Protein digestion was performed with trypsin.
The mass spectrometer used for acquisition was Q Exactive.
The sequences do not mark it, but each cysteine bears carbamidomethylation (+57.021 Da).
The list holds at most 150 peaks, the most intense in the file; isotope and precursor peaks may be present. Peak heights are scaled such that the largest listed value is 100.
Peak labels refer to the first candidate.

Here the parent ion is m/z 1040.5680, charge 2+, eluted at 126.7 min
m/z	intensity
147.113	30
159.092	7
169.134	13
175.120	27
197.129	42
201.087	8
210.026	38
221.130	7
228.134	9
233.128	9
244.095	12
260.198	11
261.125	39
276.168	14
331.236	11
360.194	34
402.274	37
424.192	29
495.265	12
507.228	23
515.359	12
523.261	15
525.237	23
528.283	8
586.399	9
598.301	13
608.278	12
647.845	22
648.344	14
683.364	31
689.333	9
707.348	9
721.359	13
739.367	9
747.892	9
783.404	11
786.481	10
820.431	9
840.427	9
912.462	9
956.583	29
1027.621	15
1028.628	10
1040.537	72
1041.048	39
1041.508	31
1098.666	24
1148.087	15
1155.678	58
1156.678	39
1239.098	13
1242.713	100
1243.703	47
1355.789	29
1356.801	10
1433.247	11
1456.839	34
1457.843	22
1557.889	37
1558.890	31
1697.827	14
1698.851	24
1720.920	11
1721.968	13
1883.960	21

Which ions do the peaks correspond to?
147.113 [y1]; 260.198 [y2]; 331.236 [y3]; 402.274 [y4]; 515.359 [y5]; 586.399 [y6]; 786.481 [y8]; 956.583 [y10]; 1027.621 [y11]; 1098.666 [y12]; 1155.678 [y13]; 1242.713 [y14]; 1355.789 [y15]; 1456.839 [y16]; 1557.889 [y17]; 197.129 [b2]; 360.194 [b3]; 523.261 [b4]; 707.348 [b6-18]; 820.431 [b7-18]; 169.134 [a2]; 495.265 [a4]; 201.087 [internal-AE]; 233.128 [internal-PY-28]; 261.125 [internal-PY]; 424.192 [internal-PYY]; 525.237 [internal-PYYT]; 739.367 [internal-PYYTTL]; 1028.628 [y11 iso1]; 1156.678 [y13 iso1]; 1356.801 [y15 iso1]; 1457.843 [y16 iso1]; 1558.890 [y17 iso1]

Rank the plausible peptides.
- VPYYTTLSGAAAVAEAIAALK - secure, 99%

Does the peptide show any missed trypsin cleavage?
No missed sites.